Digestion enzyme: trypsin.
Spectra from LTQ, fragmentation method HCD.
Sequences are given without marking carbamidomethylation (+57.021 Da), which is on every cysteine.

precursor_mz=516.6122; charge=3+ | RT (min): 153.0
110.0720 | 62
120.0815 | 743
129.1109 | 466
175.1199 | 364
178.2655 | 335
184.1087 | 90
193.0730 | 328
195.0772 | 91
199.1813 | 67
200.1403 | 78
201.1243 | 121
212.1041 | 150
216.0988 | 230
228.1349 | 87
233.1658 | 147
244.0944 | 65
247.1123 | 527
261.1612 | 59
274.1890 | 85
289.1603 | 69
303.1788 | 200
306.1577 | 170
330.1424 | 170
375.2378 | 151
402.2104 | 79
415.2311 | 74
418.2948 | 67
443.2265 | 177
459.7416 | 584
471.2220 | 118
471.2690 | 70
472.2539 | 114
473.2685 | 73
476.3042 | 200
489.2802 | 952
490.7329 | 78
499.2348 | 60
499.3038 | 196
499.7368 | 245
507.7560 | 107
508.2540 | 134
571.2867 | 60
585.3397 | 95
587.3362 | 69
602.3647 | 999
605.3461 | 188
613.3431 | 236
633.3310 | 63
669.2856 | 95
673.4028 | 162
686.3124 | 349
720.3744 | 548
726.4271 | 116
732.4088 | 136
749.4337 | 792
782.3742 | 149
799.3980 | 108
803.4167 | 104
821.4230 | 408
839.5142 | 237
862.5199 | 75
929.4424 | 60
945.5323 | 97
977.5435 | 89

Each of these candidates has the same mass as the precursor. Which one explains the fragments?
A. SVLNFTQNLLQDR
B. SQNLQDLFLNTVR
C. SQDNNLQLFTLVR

B (SQNLQDLFLNTVR). A count of matched b and y ions gives 1 for A, 14 for B and 3 for C.

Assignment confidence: firm, 99%
Peak labels: 175.1199 (y1), 274.1890 (y2), 375.2378 (y3), 489.2802 (y4), 602.3647 (y5), 749.4337 (y6), 862.5199 (y7), 977.5435 (y8), 216.0988 (b2), 330.1424 (b3), 443.2265 (b4), 571.2867 (b5), 686.3124 (b6), 799.3980 (b7), 471.2690 (y4-H2O), 472.2539 (y4-NH3), 585.3397 (y5-NH3), 732.4088 (y6-NH3), 669.2856 (b6-NH3), 782.3742 (b7-NH3), 929.4424 (b8-NH3), 415.2311 (a4), 200.1403 (int. NL-CO), 201.1243 (int. TV), 228.1349 (int. NL), 233.1658 (int. LF-CO), 244.0944 (int. QD), 261.1612 (int. LF), 471.2220 (int. NLQD), 120.0815 (F immonium)